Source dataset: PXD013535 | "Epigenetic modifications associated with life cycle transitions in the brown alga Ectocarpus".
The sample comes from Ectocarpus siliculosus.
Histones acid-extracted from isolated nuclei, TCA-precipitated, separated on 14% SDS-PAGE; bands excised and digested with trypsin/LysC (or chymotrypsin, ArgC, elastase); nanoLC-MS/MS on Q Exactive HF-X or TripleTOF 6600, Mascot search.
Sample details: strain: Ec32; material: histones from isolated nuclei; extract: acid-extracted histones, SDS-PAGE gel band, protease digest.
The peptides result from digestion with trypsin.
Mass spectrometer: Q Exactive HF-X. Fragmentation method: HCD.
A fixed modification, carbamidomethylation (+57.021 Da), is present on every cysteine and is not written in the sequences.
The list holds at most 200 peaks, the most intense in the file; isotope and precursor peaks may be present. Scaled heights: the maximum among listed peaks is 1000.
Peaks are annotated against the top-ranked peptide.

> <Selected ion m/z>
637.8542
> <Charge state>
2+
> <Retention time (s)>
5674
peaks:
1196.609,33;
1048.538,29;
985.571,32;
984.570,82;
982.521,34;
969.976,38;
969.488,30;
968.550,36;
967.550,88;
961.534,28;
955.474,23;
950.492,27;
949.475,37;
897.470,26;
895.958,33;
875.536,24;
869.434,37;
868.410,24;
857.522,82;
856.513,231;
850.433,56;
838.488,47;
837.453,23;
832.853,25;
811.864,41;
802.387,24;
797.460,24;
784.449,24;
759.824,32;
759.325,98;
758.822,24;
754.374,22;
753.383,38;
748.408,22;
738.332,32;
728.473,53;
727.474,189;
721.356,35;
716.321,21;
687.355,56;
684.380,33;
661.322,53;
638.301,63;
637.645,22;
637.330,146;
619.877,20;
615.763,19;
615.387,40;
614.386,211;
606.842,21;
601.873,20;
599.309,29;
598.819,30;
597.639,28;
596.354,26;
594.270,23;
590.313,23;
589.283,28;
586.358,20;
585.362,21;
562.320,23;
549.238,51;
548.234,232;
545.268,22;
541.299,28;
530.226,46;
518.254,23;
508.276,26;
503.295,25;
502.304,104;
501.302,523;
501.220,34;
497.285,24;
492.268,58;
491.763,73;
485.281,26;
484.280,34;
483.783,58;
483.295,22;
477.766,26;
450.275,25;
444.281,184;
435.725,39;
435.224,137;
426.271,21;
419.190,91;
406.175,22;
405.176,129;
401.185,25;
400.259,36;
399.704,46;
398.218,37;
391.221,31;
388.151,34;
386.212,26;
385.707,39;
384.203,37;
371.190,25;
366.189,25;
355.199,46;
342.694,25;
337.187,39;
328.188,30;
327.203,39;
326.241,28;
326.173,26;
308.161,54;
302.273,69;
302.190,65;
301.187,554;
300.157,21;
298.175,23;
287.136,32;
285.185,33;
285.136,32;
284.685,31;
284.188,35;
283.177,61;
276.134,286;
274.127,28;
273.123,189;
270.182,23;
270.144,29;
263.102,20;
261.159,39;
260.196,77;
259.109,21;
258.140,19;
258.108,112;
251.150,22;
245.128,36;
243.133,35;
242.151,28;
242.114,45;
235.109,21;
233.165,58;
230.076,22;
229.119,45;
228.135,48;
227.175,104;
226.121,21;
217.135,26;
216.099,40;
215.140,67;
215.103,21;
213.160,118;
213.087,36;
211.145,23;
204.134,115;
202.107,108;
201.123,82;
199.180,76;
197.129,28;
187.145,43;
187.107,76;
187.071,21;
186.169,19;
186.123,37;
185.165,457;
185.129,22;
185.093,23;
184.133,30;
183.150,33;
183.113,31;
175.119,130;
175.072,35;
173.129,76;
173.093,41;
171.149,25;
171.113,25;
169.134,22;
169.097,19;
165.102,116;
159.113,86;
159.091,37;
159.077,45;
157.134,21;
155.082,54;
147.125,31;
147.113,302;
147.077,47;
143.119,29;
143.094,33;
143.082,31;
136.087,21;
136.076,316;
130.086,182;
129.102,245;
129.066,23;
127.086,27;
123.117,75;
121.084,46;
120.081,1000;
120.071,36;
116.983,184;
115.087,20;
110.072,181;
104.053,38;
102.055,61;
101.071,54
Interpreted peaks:
- 147.113: y1
- 260.196: y2
- 444.281: y4
- 501.302: y5
- 614.386: y6
- 727.474: y7
- 856.513: y8
- 984.570: y9
- 419.190: b3
- 548.234: b4
- 661.322: b5
- 129.102: y1-H2O
- 130.086: y1-NH3
- 426.271: y4-H2O
- 483.295: y5-H2O
- 242.151: y5-H2O++
- 967.550: y9-NH3
- 483.783: y9-H2O++
- 273.123: b2-H2O
- 401.185: b3-H2O
- 530.226: b4-H2O
- 242.114: internal-GPS
- 298.175: internal-PSL
- 355.199: internal-LGPS
- 371.190: internal-QEL
- 405.176: internal-FQE
- 101.071: immonium Q
- 102.055: immonium E
- 120.081: immonium F
- 121.084: immonium F iso1
- 274.127: b2-H2O iso1
- 406.175: internal-FQE iso1
- 484.280: y9-H2O++ iso1
- 502.304: y5 iso1
- 549.238: b4 iso1
- 615.387: y6 iso1
- 728.473: y7 iso1
- 857.522: y8 iso1
- 968.550: y9-NH3 iso1
- 985.571: y9 iso1
Top candidate: (+42.01)-TFQELLGPSLK
ID confidence: near certain
Mods: acetylation on the N-terminus
Elemental formula: C59H95N13O18
Calculated mass: 1273.6918 Da
Precursor mass error: +1.6 ppm
Cleavages seen: 8 of 10
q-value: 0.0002
Protein: Thioredoxin domain-containing protein (Esi_0010_0091, D8LC01)
Protein positions: 2-12